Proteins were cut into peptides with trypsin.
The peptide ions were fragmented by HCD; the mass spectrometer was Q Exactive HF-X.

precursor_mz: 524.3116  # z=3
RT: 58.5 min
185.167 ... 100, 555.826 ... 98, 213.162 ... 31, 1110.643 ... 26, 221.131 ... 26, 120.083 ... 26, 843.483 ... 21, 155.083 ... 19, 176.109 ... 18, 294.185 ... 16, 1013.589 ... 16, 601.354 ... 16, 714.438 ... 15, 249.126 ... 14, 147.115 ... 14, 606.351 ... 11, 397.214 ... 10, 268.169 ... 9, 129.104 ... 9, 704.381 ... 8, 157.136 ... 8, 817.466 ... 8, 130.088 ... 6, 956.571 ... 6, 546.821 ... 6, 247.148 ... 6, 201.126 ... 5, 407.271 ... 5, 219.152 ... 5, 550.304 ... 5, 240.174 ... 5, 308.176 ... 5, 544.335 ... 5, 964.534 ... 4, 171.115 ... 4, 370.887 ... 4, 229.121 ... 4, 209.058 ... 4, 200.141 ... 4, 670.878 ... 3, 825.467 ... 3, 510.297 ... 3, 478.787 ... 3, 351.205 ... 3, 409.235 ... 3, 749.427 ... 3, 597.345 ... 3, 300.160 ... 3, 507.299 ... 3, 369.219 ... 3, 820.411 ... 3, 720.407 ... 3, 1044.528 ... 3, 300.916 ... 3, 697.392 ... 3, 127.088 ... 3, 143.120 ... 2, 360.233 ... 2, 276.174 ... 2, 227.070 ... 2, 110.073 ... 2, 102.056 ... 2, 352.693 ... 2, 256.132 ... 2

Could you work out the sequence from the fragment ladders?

For precursor m/z 524.3116 and charge 3+: neutral mass 1569.913 Da.

Beginning at water plus a proton (19.018), read the y ions from the C-terminus:
y1 147.115: +128.097 = K
y2 294.185: +147.070 = F
y3 407.271: +113.086 = L/I
y4 544.335: +137.064 = H
y5 601.354: +57.019 = G
y6 714.438: +113.084 = L/I
y7 843.483: +129.045 = E
y8 956.571: +113.088 = L/I
y9 1013.589: +57.018 = G
y10 1110.643: +97.054 = P
End of the y ladder to MH+: 460.28 = a gap, left open

With a proton (1.007) as the starting point, the b ladder from the N-terminus reads:
b2 213.162: +212.155 = a gap (could be L/I + V, in either order)
b3 360.233: +147.071 = F

Between the cleavages of b 360.233 and y 1110.643, by the precursor mass: 101.05 = T

The steps fix <gap 212.155>FTPGLELGHLFK, where a mass stands for residues that they leave open. Each L may be isoleucine.

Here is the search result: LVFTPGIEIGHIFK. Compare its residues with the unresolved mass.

LV weighs 212.152, for the gap of 212.155.
Total: 1569.892 Da calculated, 1569.913 Da from the precursor.

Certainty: confident
Fragment matches:
| m/z | ion |
|---|---|
| 102.056 | Imm-E |
| 110.073 | Imm-H |
| 120.083 | Imm-F |
| 127.088 | int. PG-CO |
| 129.104 | y_1-H2O |
| 130.088 | y_1-NH3 |
| 143.120 | int. GI-CO |
| 147.115 | y_1 |
| 155.083 | int. PG |
| 171.115 | int. GI |
| 185.167 | a_2 |
| 213.162 | b_2 |
| 219.152 | int. VF-CO |
| 221.131 | int. FT-CO |
| 247.148 | int. VF |
| 249.126 | int. FT |
| 256.132 | int. TPG |
| 268.169 | int. PGI |
| 276.174 | y_2-H2O |
| 294.185 | y_2 |
| 300.160 | int. GIE |
| 308.176 | int. IGH |
| 360.233 | b_3 |
| 369.219 | int. TPGI |
| 397.214 | int. PGIE |
| 407.271 | y_3 |
| 478.787 | y_8^2 |
| 507.299 | y_9^2 |
| 510.297 | int. PGIEI |
| 544.335 | y_4 |
| 546.821 | y_10-H2O^2 |
| 555.826 | y_10^2 |
| 597.345 | b_6-H2O |
| 601.354 | y_5 |
| 606.351 | y_11^2 |
| 670.878 | y_12-H2O^2 |
| 714.438 | y_6 |
| 825.467 | y_7-H2O |
| 843.483 | y_7 |
| 956.571 | y_8 |
| 1013.589 | y_9 |
| 1110.643 | y_10 |